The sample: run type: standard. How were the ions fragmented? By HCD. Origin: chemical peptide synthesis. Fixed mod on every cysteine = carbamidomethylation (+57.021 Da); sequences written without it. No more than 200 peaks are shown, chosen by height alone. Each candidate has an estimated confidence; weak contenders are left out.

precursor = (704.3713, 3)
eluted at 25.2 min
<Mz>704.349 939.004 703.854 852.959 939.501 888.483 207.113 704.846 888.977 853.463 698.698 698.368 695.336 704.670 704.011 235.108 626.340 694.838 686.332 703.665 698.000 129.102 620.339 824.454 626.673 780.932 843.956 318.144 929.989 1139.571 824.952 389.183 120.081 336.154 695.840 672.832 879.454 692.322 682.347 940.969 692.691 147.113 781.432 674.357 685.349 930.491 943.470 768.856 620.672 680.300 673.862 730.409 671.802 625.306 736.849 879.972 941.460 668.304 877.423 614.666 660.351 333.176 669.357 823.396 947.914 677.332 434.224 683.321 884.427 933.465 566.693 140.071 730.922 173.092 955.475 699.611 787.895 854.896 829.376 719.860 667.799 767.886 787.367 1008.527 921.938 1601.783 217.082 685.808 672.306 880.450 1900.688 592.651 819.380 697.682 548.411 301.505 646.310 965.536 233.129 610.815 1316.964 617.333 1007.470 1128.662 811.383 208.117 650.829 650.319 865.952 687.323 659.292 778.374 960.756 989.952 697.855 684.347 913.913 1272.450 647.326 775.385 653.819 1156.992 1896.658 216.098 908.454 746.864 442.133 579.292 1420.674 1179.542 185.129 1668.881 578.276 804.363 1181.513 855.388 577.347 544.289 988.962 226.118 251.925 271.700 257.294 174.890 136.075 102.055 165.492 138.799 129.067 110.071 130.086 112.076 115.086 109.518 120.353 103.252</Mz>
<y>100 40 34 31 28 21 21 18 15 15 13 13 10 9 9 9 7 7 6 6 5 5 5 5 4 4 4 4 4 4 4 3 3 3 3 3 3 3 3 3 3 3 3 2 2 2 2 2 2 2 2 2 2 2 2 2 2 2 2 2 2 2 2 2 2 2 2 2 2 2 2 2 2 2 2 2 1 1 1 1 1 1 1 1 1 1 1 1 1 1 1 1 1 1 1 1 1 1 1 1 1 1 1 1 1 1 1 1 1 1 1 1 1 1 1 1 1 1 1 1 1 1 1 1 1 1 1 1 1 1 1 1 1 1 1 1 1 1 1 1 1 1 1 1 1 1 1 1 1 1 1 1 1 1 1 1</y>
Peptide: SFTAGSTLIQHQRIHTGEK
Estimated probability: 99%
Error: +0.1 ppm | Observed mass: 2110.092 Da | Order not shown by the fragments: S1-F2, Q10-H15, G17-E18
Assignments: y1 = 147.113, y3 = 333.176, y4 = 434.224, y10²⁺ = 617.333, y11²⁺ = 673.862, y12²⁺ = 730.409, y13²⁺ = 780.932, y14²⁺ = 824.454, y15²⁺ = 852.959, y16²⁺ = 888.483, y16³⁺ = 592.651, y17²⁺ = 939.004, y17³⁺ = 626.340, b2 = 235.108, b3 = 336.154, y1-H2O = 129.102, y1-NH3 = 130.086, y9-H2O²⁺ = 544.289, y15-H2O²⁺ = 843.956, y16-NH3²⁺ = 879.972, y17-H2O²⁺ = 929.989, b3-H2O = 318.144, b4-H2O = 389.183, a2 = 207.113, parent-H2O³⁺ = 698.368, internal AG = 129.067, internal TA = 173.092, internal AGS = 216.098, immonium E = 102.055, immonium H = 110.071, immonium F = 120.081, a2 iso1 = 208.117, y17³⁺ iso1 = 626.673, parent-H2O³⁺ iso1 = 698.698, y13²⁺ iso1 = 781.432, y14²⁺ iso1 = 824.952, y15²⁺ iso1 = 853.463, y16²⁺ iso1 = 888.977, y17-H2O²⁺ iso1 = 930.491, y17²⁺ iso1 = 939.501